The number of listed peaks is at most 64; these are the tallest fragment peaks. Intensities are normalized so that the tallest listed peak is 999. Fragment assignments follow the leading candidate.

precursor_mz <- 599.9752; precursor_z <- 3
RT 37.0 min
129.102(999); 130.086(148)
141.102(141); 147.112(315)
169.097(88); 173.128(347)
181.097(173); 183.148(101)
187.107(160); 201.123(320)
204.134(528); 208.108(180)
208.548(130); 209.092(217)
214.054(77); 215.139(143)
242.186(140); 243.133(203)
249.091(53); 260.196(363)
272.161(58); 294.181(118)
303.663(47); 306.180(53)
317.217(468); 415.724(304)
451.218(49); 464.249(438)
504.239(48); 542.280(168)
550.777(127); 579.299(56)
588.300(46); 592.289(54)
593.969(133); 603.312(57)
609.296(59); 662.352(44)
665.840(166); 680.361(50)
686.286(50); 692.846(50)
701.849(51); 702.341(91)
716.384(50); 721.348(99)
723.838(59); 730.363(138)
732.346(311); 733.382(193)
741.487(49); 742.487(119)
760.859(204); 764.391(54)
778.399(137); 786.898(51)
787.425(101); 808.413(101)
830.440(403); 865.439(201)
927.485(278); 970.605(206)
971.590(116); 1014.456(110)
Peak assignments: {"y1-H2O": 129.10, "y1-NH3": 130.09, "y1": 147.11, "b2-H2O": 208.11, "b2-NH3": 209.09, "y2-H2O": 242.19, "y2": 260.20, "b4-NH3": 451.22, "b10-H2O++": 550.78, "p-H2O+++": 593.97, "y10++": 609.30, "y5-H2O": 662.35, "y11++": 665.84, "y5": 680.36, "y12-H2O++": 721.35, "y12++": 730.36, "b13-H2O++": 760.86, "b7-H2O": 778.40, "y13++": 786.90, "y6": 808.41, "y7": 865.44}
Suggested sequence: QPLELTNHGQTFD[Carbamidomethyl]IK - medium, 70%
Precursor neutral mass: 1796.904 Da

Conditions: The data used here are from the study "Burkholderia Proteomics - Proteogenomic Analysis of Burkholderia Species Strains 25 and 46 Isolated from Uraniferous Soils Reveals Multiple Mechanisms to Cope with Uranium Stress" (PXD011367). The biological source of the sample is Burkholderia sp. H5.7(2011). The sample: strain: SRS-46; genome: SAMN08567954; material: cells; treatment: untreated (no uranium); dose: 0 µM uranium; time: 1 day; medium: 4 M medium with 0.04% yeast extract. Cleavage enzyme: trypsin. The measurements were made on Q Exactive.